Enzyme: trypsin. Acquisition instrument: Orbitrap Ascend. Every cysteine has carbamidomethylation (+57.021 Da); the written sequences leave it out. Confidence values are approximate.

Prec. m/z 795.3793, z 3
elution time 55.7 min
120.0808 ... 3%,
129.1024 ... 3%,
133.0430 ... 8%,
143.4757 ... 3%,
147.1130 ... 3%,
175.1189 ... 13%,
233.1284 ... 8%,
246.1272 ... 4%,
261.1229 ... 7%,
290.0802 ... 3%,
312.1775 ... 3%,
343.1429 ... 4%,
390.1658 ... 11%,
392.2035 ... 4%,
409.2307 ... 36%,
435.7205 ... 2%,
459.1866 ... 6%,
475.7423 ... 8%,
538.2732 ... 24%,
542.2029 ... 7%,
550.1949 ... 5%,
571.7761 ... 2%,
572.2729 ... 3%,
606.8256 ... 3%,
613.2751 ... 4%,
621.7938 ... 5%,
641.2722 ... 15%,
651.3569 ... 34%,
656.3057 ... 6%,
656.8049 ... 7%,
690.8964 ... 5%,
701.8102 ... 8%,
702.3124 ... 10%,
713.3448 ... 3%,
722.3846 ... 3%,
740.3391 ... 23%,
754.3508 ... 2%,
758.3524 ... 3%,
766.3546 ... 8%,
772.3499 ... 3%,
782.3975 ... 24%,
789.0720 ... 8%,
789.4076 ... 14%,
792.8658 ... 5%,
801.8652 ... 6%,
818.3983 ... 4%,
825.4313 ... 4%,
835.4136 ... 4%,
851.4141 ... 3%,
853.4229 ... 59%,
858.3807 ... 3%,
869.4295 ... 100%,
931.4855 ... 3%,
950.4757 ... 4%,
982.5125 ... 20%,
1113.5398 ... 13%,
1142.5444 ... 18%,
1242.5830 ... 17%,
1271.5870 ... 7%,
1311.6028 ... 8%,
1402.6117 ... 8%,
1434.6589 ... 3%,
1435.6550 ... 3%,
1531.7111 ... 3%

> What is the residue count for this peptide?
It has 20 residues.

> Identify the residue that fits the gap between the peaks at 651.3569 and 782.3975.
The gap is 131.0406, which matches methionine (M), residue mass 131.0405.

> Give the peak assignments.
immonium C(cam)	133.0430
y1	175.1189
int(PY-CO)	233.1284
int(PY)	261.1229
int(EC)	290.0802
y2	312.1775
int(PYE)	390.1658
y3-NH3	392.2035
y3	409.2307
b9 2+	475.7423
y4	538.2732
b5	542.2029
int(PYEC)	550.1949
y9 2+	571.7761
y9 2+ M+1	572.2729
a6	613.2751
b11 2+	621.7938
b6	641.2722
y5	651.3569
b12 2+	701.8102
b12 2+ M+1	702.3124
b7	740.3391
b13 2+	758.3524
y12 2+	766.3546
y6	782.3975
b14-H2O 2+	792.8658
b14 2+	801.8652
a8	825.4313
b8-H2O	835.4136
y7-H2O	851.4141
b8	853.4229
b15-H2O 2+	858.3807
y7	869.4295
b9	950.4757
y8	982.5125
b10	1113.5398
y9	1142.5444
b11	1242.5830
y10	1271.5870
b12	1402.6117
y11	1434.6589
y11 M+1	1435.6550
y12	1531.7111

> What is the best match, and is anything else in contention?
MTDGHVVLPYECISMIEPHR
Reliability: secure, 99%
Could also be: none in contention

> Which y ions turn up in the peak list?
y1, y2, y3, y4, y5, y6, y7, y8, y9, y10, y11 and y12.

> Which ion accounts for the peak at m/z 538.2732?
The ion observed at m/z 538.2732 is y4. It represents the last 4 residues (EPHR), charge 1+.